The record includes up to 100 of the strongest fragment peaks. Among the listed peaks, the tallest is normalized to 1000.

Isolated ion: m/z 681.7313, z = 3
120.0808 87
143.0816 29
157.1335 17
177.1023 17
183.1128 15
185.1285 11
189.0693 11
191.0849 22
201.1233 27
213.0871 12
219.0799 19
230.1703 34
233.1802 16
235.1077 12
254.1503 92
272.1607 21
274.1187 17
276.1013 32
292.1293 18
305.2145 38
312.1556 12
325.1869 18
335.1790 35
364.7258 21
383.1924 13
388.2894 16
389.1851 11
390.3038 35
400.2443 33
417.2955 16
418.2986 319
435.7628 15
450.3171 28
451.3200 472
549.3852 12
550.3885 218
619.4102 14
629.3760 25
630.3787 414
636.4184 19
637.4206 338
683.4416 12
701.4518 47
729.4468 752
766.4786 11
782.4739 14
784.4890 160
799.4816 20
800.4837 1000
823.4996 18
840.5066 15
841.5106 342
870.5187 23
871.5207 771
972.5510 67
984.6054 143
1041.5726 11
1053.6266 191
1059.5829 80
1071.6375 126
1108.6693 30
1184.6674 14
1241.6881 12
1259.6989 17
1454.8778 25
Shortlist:
1) (tmtpro)-IPDVAALSMGFSVK(tmtpro) [99%]
Formula: C81[13C]14H157N17[15N]4O25S | Share of listed intensity explained: 93% | Cleavages seen: 12 of 13 | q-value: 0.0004 | From protein: Renin receptor (Atp6ap2, Q6AXS4) | Protein positions: 43-56 | Taxon: Rattus norvegicus | Observed mass: 2042.172 Da | Residues whose order the peaks leave open: P2-D3
Ions assigned:
y1	451.3200
y2	550.3885
y3	637.4206
y4	784.4890
y5	841.5106
y6	972.5510
y7	1059.5829
b1	418.2986
b3	630.3787
b4	729.4468
b5	800.4837
b6	871.5207
b7	984.6054
b8	1071.6375
b10	1259.6989
y3-H2O	619.4102
y4-H2O	766.4786
y5-H2O	823.4996
y7-H2O	1041.5726
b5-H2O	782.4739
b8-H2O	1053.6266
b9-H2O	1184.6674
b10-H2O	1241.6881
a1	390.3038
a4	701.4518
int AA	143.0816
int AL-CO	157.1335
int LS-H2O	183.1128
int AL	185.1285
int MG	189.0693
int SM-CO	191.0849
int LS	201.1233
int PD	213.0871
int SM	219.0799
int FS	235.1077
int ALS-H2O	254.1503
int ALS	272.1607
int GFS-H2O	274.1187
int SMG	276.1013
int GFS	292.1293
int PDV	312.1556
int PDVA	383.1924
int LSMG	389.1851
immonium F	120.0808
tag ion	305.2145

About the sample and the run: The sample was obtained from Rattus norvegicus. Conditions of this sample: material: hippocampus; time: young adult (8 weeks old at start); tmt mix: ethanol gavage and water gavage rats; fraction: 20. The protein sample was treated with trypsin for digestion. What were the spectra measured on? Q Exactive HF.